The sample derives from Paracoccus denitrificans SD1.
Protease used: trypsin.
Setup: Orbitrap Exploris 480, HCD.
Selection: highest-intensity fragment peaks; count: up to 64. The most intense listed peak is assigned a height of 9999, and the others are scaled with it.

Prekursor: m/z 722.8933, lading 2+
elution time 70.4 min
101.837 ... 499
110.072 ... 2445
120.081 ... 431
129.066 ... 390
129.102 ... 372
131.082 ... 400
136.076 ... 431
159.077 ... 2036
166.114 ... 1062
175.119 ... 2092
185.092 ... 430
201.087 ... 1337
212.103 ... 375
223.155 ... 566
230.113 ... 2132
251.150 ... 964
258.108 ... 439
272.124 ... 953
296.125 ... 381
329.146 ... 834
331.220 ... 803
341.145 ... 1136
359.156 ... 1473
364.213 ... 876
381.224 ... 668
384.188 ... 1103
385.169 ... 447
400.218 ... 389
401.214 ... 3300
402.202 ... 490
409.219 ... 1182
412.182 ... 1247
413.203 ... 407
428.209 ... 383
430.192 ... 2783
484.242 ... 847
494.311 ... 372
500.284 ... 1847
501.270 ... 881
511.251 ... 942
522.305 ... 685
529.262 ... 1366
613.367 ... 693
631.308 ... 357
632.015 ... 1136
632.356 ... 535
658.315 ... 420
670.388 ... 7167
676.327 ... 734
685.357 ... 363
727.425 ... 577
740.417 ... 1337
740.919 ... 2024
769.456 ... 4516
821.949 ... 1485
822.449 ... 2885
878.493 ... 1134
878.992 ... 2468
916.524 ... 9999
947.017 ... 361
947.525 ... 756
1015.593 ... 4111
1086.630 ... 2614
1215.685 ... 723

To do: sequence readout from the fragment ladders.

The precursor ion (m/z 722.8933, charge 2+) has a neutral mass of 1443.772 Da.

For the y series, read from the C-terminus and start from water plus a proton (19.018):
y1 175.119: +156.101 = R
y3 401.214: +226.095 = a gap, perhaps E + P
y4 500.284: +99.070 = V
y5 613.367: +113.083 = L/I
y6 670.388: +57.021 = G
y7 769.456: +99.068 = V
y8 916.524: +147.068 = F
y9 1015.593: +99.069 = V
y10 1086.630: +71.037 = A
Mass difference, last y ion to MH+: 358.15 = a gap (residues unknown)

With a proton (1.007) as the starting point, the b ladder from the N-terminus reads:
b2 159.077: +158.070 = a gap, perhaps A + S, or G + T
b3 230.113: +71.036 = A
b4 359.156: +129.043 = E
b5 430.192: +71.036 = A
b6 529.262: +99.070 = V
b7 676.327: +147.065 = F

These steps get as far as <gap 158.070>AEAVFVGLV<gap 226.095>R, leaving the gaps open. L is written for L/I.

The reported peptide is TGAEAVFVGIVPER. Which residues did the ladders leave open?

TG weighs 158.069, for the gap of 158.070.
PE weighs 226.095, for the gap of 226.095.
Calculated mass 1443.772 Da; observed 1443.772 Da.

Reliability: high
Annotated peaks: 120.081 F immonium, 129.066 internal-GA, 131.082 a2, 159.077 b2, 175.119 y1, 201.087 internal-AE, 212.103 b3-H2O, 230.113 b3, 258.108 internal-GAE, 272.124 internal-AEA, 329.146 internal-GAEA, 341.145 b4-H2O, 359.156 b4, 384.188 y3-NH3, 401.214 y3, 412.182 b5-H2O, 430.192 b5, 500.284 y4, 501.270 a6, 511.251 b6-H2O, 529.262 b6, 613.367 y5, 658.315 b7-H2O, 670.388 y6, 676.327 b7, 769.456 y7, 916.524 y8, 1015.593 y9, 1086.630 y10